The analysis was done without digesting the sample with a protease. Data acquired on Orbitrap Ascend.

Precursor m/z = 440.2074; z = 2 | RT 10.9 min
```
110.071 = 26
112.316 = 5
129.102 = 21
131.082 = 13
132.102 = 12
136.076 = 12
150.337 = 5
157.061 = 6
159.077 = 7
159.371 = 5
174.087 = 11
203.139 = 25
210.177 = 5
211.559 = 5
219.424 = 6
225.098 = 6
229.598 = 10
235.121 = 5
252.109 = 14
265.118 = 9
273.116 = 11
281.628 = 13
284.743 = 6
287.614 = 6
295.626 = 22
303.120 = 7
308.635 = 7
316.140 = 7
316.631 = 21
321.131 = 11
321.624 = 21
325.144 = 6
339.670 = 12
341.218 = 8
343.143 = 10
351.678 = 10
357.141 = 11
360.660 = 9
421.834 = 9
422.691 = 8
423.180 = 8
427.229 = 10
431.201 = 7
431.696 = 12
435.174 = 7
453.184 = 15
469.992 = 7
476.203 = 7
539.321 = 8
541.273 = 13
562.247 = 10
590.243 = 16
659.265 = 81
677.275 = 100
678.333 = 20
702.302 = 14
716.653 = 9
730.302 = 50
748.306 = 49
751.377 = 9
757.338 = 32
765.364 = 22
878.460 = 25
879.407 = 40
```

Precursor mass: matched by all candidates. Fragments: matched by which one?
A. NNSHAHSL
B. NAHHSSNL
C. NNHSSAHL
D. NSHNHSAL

D fits best.

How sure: 99%
Annotated peaks: {"b6": 677.275, "b6-H2O": 659.265, "b7-H2O": 730.302, "b7": 748.306, "prec": 879.407, "imm(H)": 110.071, "y2": 203.139, "b5^2+": 295.626, "y7": 765.364, "y6": 678.333, "b5": 590.243, "b4": 453.184, "int(HN)": 252.109, "int(SA-CO)": 131.082, "y5": 541.273, "prec-NH3^2+": 431.696, "y1": 132.102, "y6^2+": 339.670, "a2": 174.087, "b3-H2O": 321.131, "a5": 562.247, "y4": 427.229, "b4-H2O": 435.174, "prec-H2O^2+": 431.201, "int(SHNH)": 476.203, "int(SA)": 159.077, "int(SH)": 225.098}